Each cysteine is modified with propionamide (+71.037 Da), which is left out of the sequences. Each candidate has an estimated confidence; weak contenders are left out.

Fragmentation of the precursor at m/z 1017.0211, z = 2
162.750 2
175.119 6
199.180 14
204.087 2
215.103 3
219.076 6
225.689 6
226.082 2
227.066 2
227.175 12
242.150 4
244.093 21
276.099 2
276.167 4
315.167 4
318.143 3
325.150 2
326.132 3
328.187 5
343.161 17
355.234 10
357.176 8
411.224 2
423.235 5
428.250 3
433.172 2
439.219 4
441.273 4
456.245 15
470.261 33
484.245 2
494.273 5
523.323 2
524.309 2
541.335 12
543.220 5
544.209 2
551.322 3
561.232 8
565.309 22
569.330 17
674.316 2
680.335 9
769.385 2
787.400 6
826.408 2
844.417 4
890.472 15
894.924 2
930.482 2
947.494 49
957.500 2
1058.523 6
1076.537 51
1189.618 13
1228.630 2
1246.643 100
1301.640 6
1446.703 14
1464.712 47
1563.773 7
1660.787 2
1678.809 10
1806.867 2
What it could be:
1) LIQDVW(diox)GIEGPIDAAFTR [90%]
Modifications: dioxidation on W6
Formula: C92H141N23O29
Precursor mass error: +0.5 ppm
Matched intensity: 89%
Source protein: Vitronectin (Vtn, P29788)
Taxon: Mus musculus
Neutral mass: 2032.028 Da
Marked peaks: y1 175.119, a2 199.180, int. DV 215.103, b2 227.175, int. IQ 242.150, int. QD 244.093, int. W(diox)G 276.099, y2 276.167, int. VW(diox) 318.143, int. QDV 343.161, b3 355.234, int. IQD 357.176, y3 423.235, int. DVW(diox) 433.172, int. IQDV 456.245, b4 470.261, y4 494.273, a5 541.335, b5-H2O 551.322, int. QDVW(diox) 561.232, y5 565.309, b5 569.330, y6 680.335, b6-H2O 769.385, b6 787.400, b7-H2O 826.408, b7 844.417, y8 890.472, y16-H2O²⁺ 894.924, y9 947.494, b8 957.500, y10-H2O 1058.523, y10 1076.537, y11 1189.618, y12-H2O 1228.630, y12 1246.643, y13-H2O 1446.703, y13 1464.712, y14 1563.773, y15-H2O 1660.787, y15 1678.809, y16 1806.867

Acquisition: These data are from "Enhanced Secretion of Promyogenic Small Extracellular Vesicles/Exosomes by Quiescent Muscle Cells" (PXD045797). The sample was obtained from Mus musculus. Exosome pellets from ultracentrifugation, lysed, 50 µg run on SDS-PAGE, lanes cut into 10 slices, reduced, alkylated, in-gel trypsin digest, C18 tip desalting; nanoLC on PepMap C18 25 cm column, 60 min gradient, Orbitrap Exploris 240. The sample: strain: C2C12A2 myoblast subclone; material: small extracellular vesicles (exosomes) from culture supernatant; extract: ultracentrifugation exosome pellet, SDS-PAGE in-gel trypsin digest. Digest: trypsin. MS/MS on Orbitrap Exploris 240, fragmentation by HCD.